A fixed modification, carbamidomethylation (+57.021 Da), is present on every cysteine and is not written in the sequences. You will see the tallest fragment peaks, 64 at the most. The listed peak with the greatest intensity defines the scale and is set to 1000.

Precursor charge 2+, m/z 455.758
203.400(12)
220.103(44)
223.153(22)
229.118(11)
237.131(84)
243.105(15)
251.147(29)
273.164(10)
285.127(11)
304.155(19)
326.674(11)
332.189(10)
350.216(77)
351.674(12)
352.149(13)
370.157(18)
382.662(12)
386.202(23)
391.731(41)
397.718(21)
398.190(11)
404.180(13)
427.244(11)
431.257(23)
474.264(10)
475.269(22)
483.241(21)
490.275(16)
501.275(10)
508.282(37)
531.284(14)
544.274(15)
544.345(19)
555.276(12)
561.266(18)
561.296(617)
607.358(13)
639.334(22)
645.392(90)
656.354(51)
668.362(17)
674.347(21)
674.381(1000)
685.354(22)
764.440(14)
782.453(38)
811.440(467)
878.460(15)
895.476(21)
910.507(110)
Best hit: VHISAVER
Chance of being right: 0.99
Next best: none close
Modified residues: none; Molecular formula: C39H67N13O12; Theoretical neutral mass: 909.5032 Da; Matched intensity: 79%; Observed mass: 909.501 Da; Order taken from the database: E7-R8
Identified fragments:
int. HI-CO	223.153
y4-NH3^2	229.118
b2	237.131
int. HI	251.147
y2	304.155
b3	350.216
y3-NH3	386.202
y7-NH3^2	397.718
y4	474.264
b5-H2O	490.275
b5	508.282
y5-NH3	544.274
y5	561.296
b6	607.358
y6	674.381
y7	811.440
precursor	910.507

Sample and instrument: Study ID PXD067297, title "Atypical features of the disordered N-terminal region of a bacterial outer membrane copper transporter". The specimen is from Caulobacter vibrioides NA1000. Periplasmic/OM extraction with Zwittergent, FASP digestion with trypsin or trypsin/Glu-C, nanoElute C18 column, timsTOF Pro PASEF, Mascot search. Sample details: strain: NA1000; medium: PYE. Enzyme used for proteolysis: trypsin. Instrument of acquisition: timsTOF Pro.